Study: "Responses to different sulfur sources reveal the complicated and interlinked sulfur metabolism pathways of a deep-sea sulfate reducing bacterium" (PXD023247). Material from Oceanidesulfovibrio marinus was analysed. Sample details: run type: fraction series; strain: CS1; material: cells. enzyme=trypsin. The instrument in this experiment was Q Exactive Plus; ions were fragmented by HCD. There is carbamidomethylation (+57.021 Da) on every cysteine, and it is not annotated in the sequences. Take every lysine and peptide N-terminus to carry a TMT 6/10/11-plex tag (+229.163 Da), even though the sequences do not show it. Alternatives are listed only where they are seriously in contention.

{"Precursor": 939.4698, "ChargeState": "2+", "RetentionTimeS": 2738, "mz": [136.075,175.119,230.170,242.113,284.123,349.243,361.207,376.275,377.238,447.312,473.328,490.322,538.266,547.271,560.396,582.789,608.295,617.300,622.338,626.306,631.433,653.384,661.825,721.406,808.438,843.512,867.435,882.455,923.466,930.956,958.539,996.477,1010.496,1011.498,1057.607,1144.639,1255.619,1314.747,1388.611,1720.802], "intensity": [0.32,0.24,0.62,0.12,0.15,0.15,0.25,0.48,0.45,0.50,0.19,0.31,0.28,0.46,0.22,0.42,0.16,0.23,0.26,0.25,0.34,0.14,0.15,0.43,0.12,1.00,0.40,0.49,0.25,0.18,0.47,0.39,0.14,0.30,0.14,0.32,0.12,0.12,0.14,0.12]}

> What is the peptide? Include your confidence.
FLYNDEPFPTSYR 0.99

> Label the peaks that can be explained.
ion	m/z
imm(Y)	136.075
y1	175.119
whole tag	230.170
a1	349.243
b1	377.238
b2	490.322
b3	653.384
y7	867.435
b5	882.455
parent-17^2	930.956
y8	996.477
b6	1011.498
b8	1255.619
y11	1388.611
Another precursor seems to contribute: GATYVSDSTASAYGISVDPDALAK/3 at m/z 939.83, with y1 376.275, y2 447.312, y3 560.396, b4 622.338, y4 631.433, b5 721.406, b6 808.438, y6 843.512, b7 923.466, y7 958.539, b8 1010.496, y8 1057.607, y9 1144.639, y11 1314.747